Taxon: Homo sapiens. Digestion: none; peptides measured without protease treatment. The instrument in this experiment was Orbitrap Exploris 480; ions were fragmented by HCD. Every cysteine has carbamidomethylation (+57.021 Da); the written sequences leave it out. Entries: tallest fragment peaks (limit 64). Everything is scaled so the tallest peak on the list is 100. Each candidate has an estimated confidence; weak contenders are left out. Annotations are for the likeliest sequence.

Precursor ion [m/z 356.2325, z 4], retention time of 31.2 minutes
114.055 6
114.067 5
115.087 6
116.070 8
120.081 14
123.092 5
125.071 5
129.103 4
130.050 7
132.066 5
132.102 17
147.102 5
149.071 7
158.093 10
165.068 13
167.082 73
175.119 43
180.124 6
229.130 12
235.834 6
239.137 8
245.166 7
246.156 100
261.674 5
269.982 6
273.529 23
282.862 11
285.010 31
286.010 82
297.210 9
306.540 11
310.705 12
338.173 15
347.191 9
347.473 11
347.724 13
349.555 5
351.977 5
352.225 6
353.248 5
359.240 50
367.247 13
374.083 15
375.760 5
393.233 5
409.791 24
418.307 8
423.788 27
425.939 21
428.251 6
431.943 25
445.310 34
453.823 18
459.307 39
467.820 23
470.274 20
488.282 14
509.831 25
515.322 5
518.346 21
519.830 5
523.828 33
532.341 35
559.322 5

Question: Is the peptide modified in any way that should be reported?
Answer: No reportable modification.

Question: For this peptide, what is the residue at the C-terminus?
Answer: R, that is, arginine.

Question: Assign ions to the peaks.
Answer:
175.119: y1 +R
246.156: y2 +A
359.240: y3 +L
180.124: y3(2+)
488.282: y4 +E
559.322: y5 +A
519.830: y9(2+)
431.943: y11(3+) +VR
375.760: b6(2+)
467.820: b8(2+) +IA
532.341: b9(2+) +E
158.093: y1-NH3
229.130: y2-NH3
470.274: y4-H2O
367.247: b3-NH3
310.705: b5-NH3(2+)
423.788: b7-NH3(2+)
459.307: b8-NH3(2+)
523.828: b9-NH3(2+)
351.977: parent-NH3(4+)
352.225: parent-NH3(4+)+i

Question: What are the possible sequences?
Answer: KVRPRLIAELAR (99%)

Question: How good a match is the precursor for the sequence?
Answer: From the calculated m/z, 356.2320, an error of +1.3 ppm follows.